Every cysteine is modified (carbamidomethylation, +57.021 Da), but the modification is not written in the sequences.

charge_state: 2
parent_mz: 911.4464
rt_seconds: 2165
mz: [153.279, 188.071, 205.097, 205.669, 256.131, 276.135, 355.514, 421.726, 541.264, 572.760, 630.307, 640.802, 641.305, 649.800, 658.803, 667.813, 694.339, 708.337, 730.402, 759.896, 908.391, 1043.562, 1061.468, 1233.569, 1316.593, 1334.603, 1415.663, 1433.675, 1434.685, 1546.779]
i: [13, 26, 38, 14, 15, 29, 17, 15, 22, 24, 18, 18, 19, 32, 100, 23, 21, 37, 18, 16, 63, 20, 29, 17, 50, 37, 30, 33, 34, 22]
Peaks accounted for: b14-H2O++ at 658.803; b14-H2O at 1316.593; y1 at 205.097; b15-H2O++ at 708.337; b14 at 1334.603; b15 13C at 1434.685; b15 at 1433.675; b15-H2O at 1415.663; b11 at 1061.468; y2 at 276.135; b12-H2O++ at 572.760; b14++ at 667.813; b16 at 1546.779; b5-H2O at 541.264; b6 at 630.307; b13 at 1233.569
Match: KTDDVAGDGTTTATVLAW
Confidence: strong, 90%
Next best: -
Modified residues: none
Formula: C78H124N20O30
Cleavages seen: 7 of 17
Protein's organism: Ferrimicrobium acidiphilum
Residues the ladder does not order: K1-A6, G7-T11, T12-A13

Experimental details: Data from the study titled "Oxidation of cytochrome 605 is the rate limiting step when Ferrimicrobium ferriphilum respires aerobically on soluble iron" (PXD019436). The sample is from Ferrimicrobium acidiphilum DSM 19497. Experimental condition: strain: DSM 19497; material: cells. Protease: trypsin. These are HCD spectra acquired on Orbitrap Fusion.